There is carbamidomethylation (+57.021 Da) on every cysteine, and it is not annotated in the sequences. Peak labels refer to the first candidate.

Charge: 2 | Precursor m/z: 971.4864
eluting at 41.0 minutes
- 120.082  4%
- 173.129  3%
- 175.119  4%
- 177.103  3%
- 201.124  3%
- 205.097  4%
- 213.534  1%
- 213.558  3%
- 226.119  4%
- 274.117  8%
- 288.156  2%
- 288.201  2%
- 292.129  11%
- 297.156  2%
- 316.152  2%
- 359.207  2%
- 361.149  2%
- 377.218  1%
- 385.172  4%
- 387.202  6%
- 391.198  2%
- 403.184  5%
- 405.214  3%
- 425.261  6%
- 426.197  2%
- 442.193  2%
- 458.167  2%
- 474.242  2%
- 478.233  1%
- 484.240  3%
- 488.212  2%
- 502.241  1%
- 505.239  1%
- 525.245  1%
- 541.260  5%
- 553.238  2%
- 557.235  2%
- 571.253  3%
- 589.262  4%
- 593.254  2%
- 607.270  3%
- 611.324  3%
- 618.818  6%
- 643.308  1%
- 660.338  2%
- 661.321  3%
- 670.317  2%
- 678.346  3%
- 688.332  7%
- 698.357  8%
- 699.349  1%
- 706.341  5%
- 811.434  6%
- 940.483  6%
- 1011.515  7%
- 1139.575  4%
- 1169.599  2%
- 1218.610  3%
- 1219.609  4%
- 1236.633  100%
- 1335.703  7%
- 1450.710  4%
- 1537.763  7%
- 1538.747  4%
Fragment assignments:
mz,ion
175.119,y1
288.201,y2
425.261,y3
611.324,y5
698.357,y6
811.434,y7
940.483,y8
1011.515,y9
1139.575,y10
1236.633,y11
618.818,y11(2+)
1335.703,y12
1450.710,y13
1537.763,y14
205.097,b2
292.129,b3
405.214,b4
607.270,b6
706.341,b7
1218.610,y11-H2O
1219.609,y11-NH3
274.117,b3-H2O
387.202,b4-H2O
474.242,b5-H2O
589.262,b6-H2O
688.332,b7-H2O
177.103,a2
377.218,a4
678.346,a7
173.129,internal SL-CO
201.124,internal SL
226.119,internal PQ
288.156,internal SLS
297.156,internal PQA
316.152,internal LSD
403.184,internal SLSD
426.197,internal PQAE
120.082,imm(F)
Candidate peptides:
* GFSLSDVPQAEISGEHLR, probability 99%
PTMs: none | Theoretical neutral mass: 1940.9592 Da | Bond coverage: 15 of 17 | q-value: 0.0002 | Protein match: Glypican-1 (GPC1, P35052) | Organism: Homo sapiens | Order taken from the database: G1-F2, G14-E15

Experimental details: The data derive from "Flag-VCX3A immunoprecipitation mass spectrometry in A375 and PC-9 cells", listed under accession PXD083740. Sample organism: Homo sapiens. Experimental condition: material: nuclear extract; genotype: doxycycline-inducible 3xFlag-VCX3A; extract: anti-Flag immunoprecipitate. The digest was prepared with trypsin. Instrument used: Q Exactive HF. Fragmentation used: HCD.